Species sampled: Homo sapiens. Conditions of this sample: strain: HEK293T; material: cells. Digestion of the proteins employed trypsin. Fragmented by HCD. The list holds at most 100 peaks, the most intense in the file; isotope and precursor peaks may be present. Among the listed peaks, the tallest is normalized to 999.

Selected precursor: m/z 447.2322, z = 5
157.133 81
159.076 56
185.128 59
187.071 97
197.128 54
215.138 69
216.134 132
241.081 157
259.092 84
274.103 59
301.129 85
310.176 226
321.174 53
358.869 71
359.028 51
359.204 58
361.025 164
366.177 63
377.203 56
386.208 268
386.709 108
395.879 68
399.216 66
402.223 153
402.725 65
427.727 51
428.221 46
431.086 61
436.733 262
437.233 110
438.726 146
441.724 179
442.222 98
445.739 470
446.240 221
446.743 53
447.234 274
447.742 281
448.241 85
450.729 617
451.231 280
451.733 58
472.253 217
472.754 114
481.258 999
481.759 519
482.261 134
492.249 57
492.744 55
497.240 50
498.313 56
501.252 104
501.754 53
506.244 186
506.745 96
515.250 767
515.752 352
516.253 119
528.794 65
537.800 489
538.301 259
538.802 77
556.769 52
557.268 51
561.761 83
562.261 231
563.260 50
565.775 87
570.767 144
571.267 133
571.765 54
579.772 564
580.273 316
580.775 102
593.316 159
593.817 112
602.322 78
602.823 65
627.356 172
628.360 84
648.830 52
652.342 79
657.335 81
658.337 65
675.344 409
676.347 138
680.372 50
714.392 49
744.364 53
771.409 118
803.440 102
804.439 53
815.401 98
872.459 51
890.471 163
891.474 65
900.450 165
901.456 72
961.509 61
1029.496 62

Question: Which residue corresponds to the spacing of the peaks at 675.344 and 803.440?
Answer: The match is lysine (K): gap 128.096, residue mass 128.095.

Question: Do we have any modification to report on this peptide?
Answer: The answer is no.

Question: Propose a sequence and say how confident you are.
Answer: KRNVESGEEELASKLDHYK
Confidence in the match: almost certain, 99%

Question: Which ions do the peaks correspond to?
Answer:
  157.133 internal LA-CO
  159.076 internal AS
  185.128 internal LA
  187.071 internal GE
  216.134 internal SK
  241.081 internal EE-H2O
  259.092 internal EE
  274.103 internal ESG
  301.129 internal HY
  310.176 y2
  321.174 y8(3+)
  358.869 y9(3+)
  359.204 y9(3+) iso1
  366.177 internal LDH
  377.203 b7-H2O(2+)
  386.208 b7(2+)
  386.709 b7(2+) iso1
  402.223 y6(2+)
  402.725 y6(2+) iso1
  436.733 y7-H2O(2+)
  437.233 y7-H2O(2+) iso1
  441.724 b8-H2O(2+)
  442.222 b8-H2O(2+) iso1
  447.234 p(5+)
  450.729 b8(2+)
  451.231 b8(2+) iso1
  451.733 b8(2+) iso2
  472.253 y8-H2O(2+)
  472.754 y8-H2O(2+) iso1
  481.258 y8(2+)
  481.759 y8(2+) iso1
  482.261 y8(2+) iso2
  498.313 b4
  506.244 b9-H2O(2+)
  506.745 b9-H2O(2+) iso1
  515.250 b9(2+)
  515.752 b9(2+) iso1
  516.253 b9(2+) iso2
  528.794 y9-H2O(2+)
  537.800 y9(2+)
  538.301 y9(2+) iso1
  538.802 y9(2+) iso2
  562.261 y4
  563.260 y4 iso1
  570.767 b10-H2O(2+)
  571.267 b10-H2O(2+) iso1
  571.765 b10-H2O(2+) iso2
  579.772 b10(2+)
  580.273 b10(2+) iso1
  580.775 b10(2+) iso2
  593.316 y10-H2O(2+)
  593.817 y10-H2O(2+) iso1
  602.322 y10(2+)
  602.823 y10(2+) iso1
  627.356 b5
  628.360 b5 iso1
  657.335 y5-H2O
  658.337 y5-H2O iso1
  675.344 y5
  676.347 y5 iso1
  714.392 b6
  771.409 b7
  803.440 y6
  804.439 y6 iso1
  872.459 y7-H2O
  890.471 y7
  891.474 y7 iso1
  900.450 b8
  901.456 b8 iso1
  961.509 y8
  1029.496 b9

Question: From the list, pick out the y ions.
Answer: y2, y4, y5, y6, y7, y8, y9 and y10.

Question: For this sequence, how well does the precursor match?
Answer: +2.9 ppm, based on a calculated m/z of 447.2309.

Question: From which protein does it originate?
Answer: Serine/threonine-protein phosphatase PGAM5, mitochondrial (PGAM5, Q96HS1), residues 75 to 93.